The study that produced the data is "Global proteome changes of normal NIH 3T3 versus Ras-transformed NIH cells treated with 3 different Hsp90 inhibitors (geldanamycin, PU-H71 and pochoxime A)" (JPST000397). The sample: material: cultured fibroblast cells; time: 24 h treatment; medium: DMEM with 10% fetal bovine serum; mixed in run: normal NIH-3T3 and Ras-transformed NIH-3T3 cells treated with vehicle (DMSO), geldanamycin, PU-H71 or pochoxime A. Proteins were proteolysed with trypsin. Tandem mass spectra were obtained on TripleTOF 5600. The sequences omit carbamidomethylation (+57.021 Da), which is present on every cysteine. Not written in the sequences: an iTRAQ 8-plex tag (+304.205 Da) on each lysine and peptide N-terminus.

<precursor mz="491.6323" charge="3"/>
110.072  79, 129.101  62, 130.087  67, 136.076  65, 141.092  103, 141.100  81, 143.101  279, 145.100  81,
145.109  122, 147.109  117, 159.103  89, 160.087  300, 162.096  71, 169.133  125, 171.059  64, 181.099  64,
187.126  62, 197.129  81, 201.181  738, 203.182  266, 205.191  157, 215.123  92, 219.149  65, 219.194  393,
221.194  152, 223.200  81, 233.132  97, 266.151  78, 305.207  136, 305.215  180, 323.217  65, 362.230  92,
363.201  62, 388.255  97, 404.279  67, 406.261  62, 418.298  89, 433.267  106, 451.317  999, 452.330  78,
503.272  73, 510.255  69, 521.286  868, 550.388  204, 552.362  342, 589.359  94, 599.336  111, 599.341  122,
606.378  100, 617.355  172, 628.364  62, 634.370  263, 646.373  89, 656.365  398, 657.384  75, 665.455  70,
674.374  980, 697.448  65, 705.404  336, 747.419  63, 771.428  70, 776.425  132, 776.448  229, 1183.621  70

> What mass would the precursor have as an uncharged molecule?
Subtract 1.00728 from the m/z and multiply the result by 3: 1471.875 Da.

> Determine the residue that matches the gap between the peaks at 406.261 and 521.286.
Peak-to-peak difference 115.025; matches aspartate (D), residue mass 115.027.

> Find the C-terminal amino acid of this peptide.
Lysine [K].

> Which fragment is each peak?
tag ion = 305.22, b1 = 406.26, y1 = 451.32, b2-H2O = 503.27, b2 = 521.29, y2 = 550.39, a3 = 606.38, b3 = 634.37, y3 = 697.45, b4 = 705.40, b5 = 776.45

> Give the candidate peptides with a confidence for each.
* TDIAAFVK, 99%